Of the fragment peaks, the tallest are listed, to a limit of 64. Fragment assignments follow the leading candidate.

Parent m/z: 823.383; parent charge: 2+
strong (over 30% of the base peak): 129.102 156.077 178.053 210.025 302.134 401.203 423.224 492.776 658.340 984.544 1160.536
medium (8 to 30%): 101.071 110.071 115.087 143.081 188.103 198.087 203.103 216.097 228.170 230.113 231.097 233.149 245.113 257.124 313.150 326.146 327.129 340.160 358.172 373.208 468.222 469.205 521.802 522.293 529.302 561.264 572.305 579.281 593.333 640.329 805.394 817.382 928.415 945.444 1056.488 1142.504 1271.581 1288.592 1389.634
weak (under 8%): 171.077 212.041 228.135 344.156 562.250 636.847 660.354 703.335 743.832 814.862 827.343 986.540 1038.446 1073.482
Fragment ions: Q immonium at 101.071; H immonium at 110.071; a2 at 115.087; b2 at 143.081; y2 at 233.149; b3 at 257.124; int. NTQ-H2O at 326.146; b4-H2O at 340.160; int. NTQ at 344.156; b4 at 358.172; b5-H2O at 468.222; b5-NH3 at 469.205; y5 at 572.305; y6 at 703.335; y13-NH3^2 at 743.832; precursor-NH3^2 at 814.862; y7 at 817.382; y8-NH3 at 928.415; y8 at 945.444; y10 at 1160.536; y11 at 1288.592; y12 at 1389.634
First choice: AANTQSQQNMHTTTL (prob. 99%)
Chemical formula: C65H108N22O26S
Theoretical neutral mass: 1644.7526 Da
Explained intensity: 27%
Protein's organism: Homo sapiens
Order taken from the database: S6-Q7, H11-T13, T14-L15

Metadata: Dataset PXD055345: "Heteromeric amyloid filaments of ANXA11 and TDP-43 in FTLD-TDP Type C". Taxon: Homo sapiens. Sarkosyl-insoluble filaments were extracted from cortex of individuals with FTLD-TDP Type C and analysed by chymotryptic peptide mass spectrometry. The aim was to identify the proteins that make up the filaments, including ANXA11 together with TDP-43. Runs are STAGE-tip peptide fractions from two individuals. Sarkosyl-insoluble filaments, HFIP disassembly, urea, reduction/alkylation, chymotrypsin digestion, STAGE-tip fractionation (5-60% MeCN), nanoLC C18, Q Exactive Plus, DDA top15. Conditions of this sample: material: prefrontal cortex, sarkosyl-insoluble filament extract; clinical group: FTLD-TDP type C; extract: sarkosyl-insoluble, chymotrypsin digest; fraction: 1. Digestion was done with chymotrypsin. The instrument was Q Exactive Plus, and the fragmentation method was HCD.